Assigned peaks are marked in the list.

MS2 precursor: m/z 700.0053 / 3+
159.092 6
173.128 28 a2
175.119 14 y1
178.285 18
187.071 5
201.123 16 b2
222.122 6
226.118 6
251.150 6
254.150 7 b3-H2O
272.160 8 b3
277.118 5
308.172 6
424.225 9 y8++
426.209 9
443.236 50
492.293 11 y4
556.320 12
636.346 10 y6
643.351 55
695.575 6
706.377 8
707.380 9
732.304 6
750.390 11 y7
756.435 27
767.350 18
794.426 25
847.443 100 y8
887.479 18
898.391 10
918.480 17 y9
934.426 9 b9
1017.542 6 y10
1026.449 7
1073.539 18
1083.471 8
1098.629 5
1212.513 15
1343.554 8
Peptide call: TVAFNTNGEM[+15.9949]VAPNGSIGFR - confident
Mods: oxidation on M10
Formula: C90H140N26O30S
Matched intensity: 40%
Protein match: Respiratory nitrate reductase 1 alpha chain (narG, P09152)
Taxon: Escherichia coli
Neutral mass: 2096.994 Da
Order not fixed by the main ion series: T1-V2, F4-E9, G15-S16, I17-F19

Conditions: The analysed material came from Escherichia coli. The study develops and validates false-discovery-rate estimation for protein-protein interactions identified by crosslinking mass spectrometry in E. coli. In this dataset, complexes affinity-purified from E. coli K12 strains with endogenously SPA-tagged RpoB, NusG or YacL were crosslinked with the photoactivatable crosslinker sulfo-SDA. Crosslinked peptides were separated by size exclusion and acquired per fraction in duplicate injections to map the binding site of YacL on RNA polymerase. Sample details: run type: fraction series; strain: K12; material: affinity pull-down eluate from cell lysate; genotype: SPA-tagged yacL; treatment: anti-FLAG pull-down, bait YacL; extract: sulfo-SDA crosslinked tryptic peptides, peptide size exclusion fraction; fraction: SEC fraction 09. Digested with trypsin. Spectra were acquired on Orbitrap Fusion Lumos.